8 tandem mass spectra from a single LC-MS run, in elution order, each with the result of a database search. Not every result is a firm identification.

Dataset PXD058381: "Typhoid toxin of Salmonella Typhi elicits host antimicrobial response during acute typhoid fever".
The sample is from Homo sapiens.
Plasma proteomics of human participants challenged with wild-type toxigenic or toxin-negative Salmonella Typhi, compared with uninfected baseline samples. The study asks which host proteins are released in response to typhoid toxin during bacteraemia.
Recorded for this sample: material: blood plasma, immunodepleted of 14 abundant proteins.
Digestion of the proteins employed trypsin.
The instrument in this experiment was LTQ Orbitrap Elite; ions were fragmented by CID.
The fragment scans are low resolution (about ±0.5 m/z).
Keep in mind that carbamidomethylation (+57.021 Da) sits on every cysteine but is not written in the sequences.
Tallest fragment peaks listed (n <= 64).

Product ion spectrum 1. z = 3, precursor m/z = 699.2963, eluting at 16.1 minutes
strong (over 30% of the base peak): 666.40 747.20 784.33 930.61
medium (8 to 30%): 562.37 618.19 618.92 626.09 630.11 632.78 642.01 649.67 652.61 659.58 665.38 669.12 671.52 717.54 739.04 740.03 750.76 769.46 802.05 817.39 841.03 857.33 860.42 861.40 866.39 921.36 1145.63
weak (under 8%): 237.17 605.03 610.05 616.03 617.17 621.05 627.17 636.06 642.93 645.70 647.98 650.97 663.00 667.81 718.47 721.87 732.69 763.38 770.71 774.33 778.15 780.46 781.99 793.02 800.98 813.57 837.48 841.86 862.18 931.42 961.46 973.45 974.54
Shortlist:
1. VHKECCHGDLLECAD(-h2o)DR [45%]
2. VHKECCHGDLLECADD(-h2o)R [45%]
Protein: Albumin (ALB, P02769)
Peak assignments for the first candidate: y15++ at 930.61 | y16+++ or b11-H2O++ at 666.40 | y6 at 747.20 | y7 at 860.42 | b12++ at 740.03 | y14-H2O++ at 857.33 | y5 at 618.19 | b9++ at 562.37 | y13++ at 802.05 | y14++ at 866.39 | b10++ at 618.92 | y15-H2O++ at 921.36 | y11-H2O++ at 632.78 | y10 at 1145.63 | y11++ at 642.01 | y7 iso1 at 861.40 | b2 at 237.17 | y8 at 973.45 | y12++ at 721.87 | b16++ at 961.46

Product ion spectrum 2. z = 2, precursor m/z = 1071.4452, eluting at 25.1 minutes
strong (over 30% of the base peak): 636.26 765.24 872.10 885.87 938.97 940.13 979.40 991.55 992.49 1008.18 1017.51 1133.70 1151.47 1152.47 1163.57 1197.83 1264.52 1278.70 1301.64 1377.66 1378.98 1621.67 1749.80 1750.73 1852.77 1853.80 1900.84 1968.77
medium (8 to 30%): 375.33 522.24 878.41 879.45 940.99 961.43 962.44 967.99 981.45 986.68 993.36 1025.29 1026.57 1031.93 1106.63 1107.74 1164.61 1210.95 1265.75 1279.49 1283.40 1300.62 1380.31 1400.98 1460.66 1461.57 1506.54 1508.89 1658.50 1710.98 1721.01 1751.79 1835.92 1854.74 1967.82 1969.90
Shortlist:
1. (fo)-VHKECCHGDLLECADDR [75%]
Peak assignments: y10 at 1163.57 | y8 at 991.55 | b9 at 1151.47 | b15 at 1852.77 | b15 iso1 at 1853.80 | b9 iso1 at 1152.47 | y5 at 636.26 | y6 at 765.24 | b7 at 979.40 | y8 iso1 at 992.49 | y14 at 1749.80 | y16++ at 1008.18 | b11 at 1377.66 | b10 at 1264.52 | b16 at 1967.82 | b4 at 522.24 | y10 iso1 at 1164.61 | y7 at 878.41 | b12 at 1506.54 | b7-NH3 at 962.44 | y11 at 1300.62 | b7-H2O at 961.43 | b3-H2O at 375.33 | y12 at 1460.66 | y12 iso1 at 1461.57 | y9 at 1106.63

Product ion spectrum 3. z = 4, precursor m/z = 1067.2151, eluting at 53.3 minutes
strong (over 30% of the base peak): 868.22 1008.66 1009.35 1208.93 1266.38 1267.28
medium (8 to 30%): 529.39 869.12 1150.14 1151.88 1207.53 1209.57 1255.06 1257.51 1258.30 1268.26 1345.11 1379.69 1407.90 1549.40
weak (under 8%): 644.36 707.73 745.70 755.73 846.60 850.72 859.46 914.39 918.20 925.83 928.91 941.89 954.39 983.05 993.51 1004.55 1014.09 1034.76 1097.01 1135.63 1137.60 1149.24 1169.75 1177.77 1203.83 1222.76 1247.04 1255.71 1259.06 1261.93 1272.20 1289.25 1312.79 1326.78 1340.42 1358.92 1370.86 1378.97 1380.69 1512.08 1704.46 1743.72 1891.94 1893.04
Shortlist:
1. FSPATHPSEGLEENYCRNPDN(deam)DPQGPWCYTTDPEKR [45%]
2. FSPATHPSEGLEEN(deam)YCRNPDNDPQGPWCYTTDPEKR [10%]
3. FSPATHPSEGLEENYCRN(deam)PDNDPQGPWCYTTDPEKR [10%]
4. FSPATHPSEGLEENYCRNPDNDPQ(deam)GPWCYTTDPEKR [10%]
Peak assignments for the first candidate: y14++ at 868.22 | b22++ at 1266.38 | y8 at 1009.35 | b21++ at 1208.93 | y4 at 529.39 | b25++ at 1407.90 | b22-H2O++ at 1257.51 | b20++ at 1151.88 | y31+++ at 1255.06 | b27++ at 1549.40 | y16++ at 983.05 | y5 at 644.36 | y7 at 846.60 | b10-H2O at 993.51 | b9 at 954.39

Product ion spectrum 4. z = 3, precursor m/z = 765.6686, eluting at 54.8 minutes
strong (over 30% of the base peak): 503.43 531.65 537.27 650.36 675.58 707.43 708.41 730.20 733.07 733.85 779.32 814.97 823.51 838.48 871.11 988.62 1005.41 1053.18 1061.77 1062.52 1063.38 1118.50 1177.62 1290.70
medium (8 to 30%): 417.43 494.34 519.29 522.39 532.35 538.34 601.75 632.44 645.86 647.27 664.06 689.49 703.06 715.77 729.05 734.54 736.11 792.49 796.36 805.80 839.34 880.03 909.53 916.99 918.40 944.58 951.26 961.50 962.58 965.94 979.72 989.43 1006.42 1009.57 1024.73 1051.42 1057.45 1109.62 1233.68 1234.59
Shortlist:
1. (fo)-HYSSSRSGGGGGGGGCGGGGGVSSLR [30%]
Peak assignments: b11++ at 531.65 | y7 at 675.58 | y14 at 1177.62 | b12 at 1118.50 | y12++ at 532.35 | b7++ at 417.43

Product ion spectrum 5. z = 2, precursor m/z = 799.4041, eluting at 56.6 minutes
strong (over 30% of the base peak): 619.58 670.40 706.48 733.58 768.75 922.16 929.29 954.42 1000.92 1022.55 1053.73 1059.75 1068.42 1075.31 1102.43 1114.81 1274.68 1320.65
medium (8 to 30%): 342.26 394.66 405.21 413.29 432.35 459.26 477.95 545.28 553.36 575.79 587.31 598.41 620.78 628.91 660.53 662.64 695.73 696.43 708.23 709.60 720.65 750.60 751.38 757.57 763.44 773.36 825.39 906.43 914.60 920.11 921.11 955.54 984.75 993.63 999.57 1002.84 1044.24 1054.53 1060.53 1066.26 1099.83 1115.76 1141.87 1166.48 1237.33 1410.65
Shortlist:
1. (fo)-GTHCNQVEVIATLK [70%]
2. GT(fo)HCNQVEVIATLK [10%]
Protein: Platelet basic protein (PPBP, P02775)
Peak assignments for the first candidate: b8 at 954.42 | y10 at 1114.81 | b9 at 1053.73 | y12++ at 706.48 | b11++ at 619.58 | y11 at 1274.68 | b12-H2O at 1320.65 | y9 at 1000.92 | y4 at 432.35 | b8++ at 477.95 | y5 at 545.28 | b8 iso1 at 955.54 | b10 at 1166.48 | y7 at 773.36 | b5 at 598.41 | b6-H2O at 708.23 | y10 iso1 at 1115.76 | b7 at 825.39

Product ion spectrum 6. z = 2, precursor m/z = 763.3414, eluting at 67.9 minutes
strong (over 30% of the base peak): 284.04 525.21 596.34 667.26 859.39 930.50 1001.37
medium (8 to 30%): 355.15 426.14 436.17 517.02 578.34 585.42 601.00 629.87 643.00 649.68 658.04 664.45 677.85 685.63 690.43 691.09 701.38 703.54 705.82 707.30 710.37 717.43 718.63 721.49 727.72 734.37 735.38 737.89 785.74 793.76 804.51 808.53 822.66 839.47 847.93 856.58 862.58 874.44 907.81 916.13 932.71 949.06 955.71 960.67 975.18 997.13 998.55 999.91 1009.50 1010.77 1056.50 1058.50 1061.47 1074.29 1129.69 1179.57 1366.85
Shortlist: none found

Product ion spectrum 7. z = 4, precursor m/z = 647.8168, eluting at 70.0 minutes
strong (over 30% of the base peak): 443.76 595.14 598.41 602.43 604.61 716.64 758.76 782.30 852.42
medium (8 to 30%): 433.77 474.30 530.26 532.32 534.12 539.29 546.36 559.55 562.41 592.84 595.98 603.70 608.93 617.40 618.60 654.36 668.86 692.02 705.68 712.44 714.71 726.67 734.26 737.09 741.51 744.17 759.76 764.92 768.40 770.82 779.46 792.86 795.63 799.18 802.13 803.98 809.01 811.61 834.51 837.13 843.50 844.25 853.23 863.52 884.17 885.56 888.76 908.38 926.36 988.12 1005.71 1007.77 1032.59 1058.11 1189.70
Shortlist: unassigned

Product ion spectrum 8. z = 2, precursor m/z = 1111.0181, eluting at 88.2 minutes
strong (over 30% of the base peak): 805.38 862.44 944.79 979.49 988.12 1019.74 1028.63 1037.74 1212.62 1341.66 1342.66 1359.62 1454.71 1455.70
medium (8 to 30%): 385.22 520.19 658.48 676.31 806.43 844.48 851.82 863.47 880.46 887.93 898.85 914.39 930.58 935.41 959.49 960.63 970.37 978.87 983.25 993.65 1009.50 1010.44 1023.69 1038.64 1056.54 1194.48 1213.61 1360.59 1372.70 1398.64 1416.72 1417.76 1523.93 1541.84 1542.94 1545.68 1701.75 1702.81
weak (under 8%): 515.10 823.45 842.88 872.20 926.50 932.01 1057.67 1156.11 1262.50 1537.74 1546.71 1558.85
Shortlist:
1. RLDYQEGPPGVEISCWSVE [99%]
Mass error: +2.7 ppm
Protein: Inter-alpha-trypsin inhibitor heavy chain H4 (ITIH4, Q14624)
Peak assignments: b18++ at 1037.74 | b11 at 1212.62 | b7 at 862.44 | b13 at 1454.71 | b16++ at 944.79 | b12 at 1341.66 | b17++ at 988.12 | y12 at 1359.62 | b6 at 805.38 | b12 iso1 at 1342.66 | b13 iso1 at 1455.70 | y13 at 1416.72 | y12 iso1 at 1360.59 | b11 iso1 at 1213.61 | b5 at 676.31 | b14 at 1541.84 | b14 iso1 at 1542.94 | y8 at 1009.50 | b7 iso1 at 863.47 | b6 iso1 at 806.43 | y14 at 1545.68 | b8 at 959.49 | b15 iso1 at 1702.81 | y13 iso1 at 1417.76 | b15 at 1701.75 | b5-H2O at 658.48 | b3 at 385.22 | b7-H2O at 844.48 | y4 at 520.19 | y8 iso1 at 1010.44 | b8 iso1 at 960.63 | y7 at 880.46 | b9 at 1056.54 | y13-H2O at 1398.64 | y11 at 1262.50 | y14 iso1 at 1546.71 | b9 iso1 at 1057.67